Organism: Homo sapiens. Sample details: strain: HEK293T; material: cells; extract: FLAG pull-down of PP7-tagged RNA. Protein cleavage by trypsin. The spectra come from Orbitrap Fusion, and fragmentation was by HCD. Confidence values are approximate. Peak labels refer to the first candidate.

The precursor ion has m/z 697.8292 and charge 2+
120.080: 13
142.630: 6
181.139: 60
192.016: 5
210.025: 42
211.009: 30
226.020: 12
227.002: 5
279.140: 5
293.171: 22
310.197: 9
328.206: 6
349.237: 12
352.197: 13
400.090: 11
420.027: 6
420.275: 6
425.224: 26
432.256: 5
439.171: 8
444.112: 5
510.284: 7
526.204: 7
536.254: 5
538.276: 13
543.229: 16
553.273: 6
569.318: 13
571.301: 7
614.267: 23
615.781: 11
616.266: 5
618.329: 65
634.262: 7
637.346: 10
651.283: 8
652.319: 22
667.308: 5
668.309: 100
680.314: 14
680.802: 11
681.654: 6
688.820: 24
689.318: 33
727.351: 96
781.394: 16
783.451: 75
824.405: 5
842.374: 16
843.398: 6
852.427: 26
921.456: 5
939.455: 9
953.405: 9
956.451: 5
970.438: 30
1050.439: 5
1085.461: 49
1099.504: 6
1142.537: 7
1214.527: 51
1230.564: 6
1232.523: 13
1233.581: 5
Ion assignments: 120.080: immonium F, 181.139: y1, 279.140: y2-17, 293.171: b2-17, 310.197: b2, 425.224: b3, 439.171: y3-17, 526.204: y4-17, 536.254: b4-17, 543.229: y4, 614.267: y5, 615.781: y10-17^2+, 651.283: b5-17, 668.309: b5, 688.820: parent-18^2+, 689.318: parent-17^2+, 727.351: y6, 781.394: b6, 842.374: y7, 852.427: b7, 921.456: b8-18, 939.455: b8, 953.405: y8-17, 970.438: y8, 1085.461: y9, 1099.504: b9, 1214.527: b10, 1230.564: y10-17
Rank 1: FR(+6)DQDLASC(cam)DR(+6)
ID confidence: 99%
Formula: C43[13C]12H87N19O21S
Mass error: -0.6 ppm
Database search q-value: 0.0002
Organism: Homo sapiens
Order not shown by the fragments: F1-R2